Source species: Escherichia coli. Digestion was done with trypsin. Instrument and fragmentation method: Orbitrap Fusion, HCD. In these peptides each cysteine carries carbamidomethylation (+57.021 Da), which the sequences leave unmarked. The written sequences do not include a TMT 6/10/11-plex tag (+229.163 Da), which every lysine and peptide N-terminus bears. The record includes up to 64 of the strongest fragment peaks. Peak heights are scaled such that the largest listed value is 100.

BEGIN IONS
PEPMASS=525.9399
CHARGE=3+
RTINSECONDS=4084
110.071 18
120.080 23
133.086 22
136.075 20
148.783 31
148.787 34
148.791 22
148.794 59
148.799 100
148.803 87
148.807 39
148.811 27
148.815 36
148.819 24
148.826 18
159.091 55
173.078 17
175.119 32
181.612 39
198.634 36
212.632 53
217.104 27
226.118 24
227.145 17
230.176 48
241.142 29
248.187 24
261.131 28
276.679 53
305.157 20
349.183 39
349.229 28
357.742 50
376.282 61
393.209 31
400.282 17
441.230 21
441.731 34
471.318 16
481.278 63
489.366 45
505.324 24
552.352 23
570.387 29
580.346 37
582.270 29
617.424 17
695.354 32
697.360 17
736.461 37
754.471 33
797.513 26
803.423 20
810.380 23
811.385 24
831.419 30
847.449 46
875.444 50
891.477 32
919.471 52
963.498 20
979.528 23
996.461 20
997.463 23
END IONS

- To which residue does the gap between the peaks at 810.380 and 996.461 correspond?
  Delta = 186.081; match: tryptophan (W) (residue mass 186.079).

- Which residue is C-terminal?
  Arginine, i.e. R.

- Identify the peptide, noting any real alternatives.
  {"GHGVWDLMFER": "almost certain"}

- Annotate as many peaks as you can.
  Imm-H at 110.071 | Imm-F at 120.080 | Imm-W at 159.091 | y1 at 175.119 | b2++ at 212.632 | y3++ at 226.118 | b3++ at 241.142 | b6++ at 441.230 | b3 at 481.278 | b4 at 580.346 | y4 at 582.270 | y5 at 695.354 | y6 at 810.380 | y7 at 996.461 | y7 M+1 at 997.463

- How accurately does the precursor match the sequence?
  Using the theoretical m/z of 525.9362, one obtains an error of +7.1 ppm.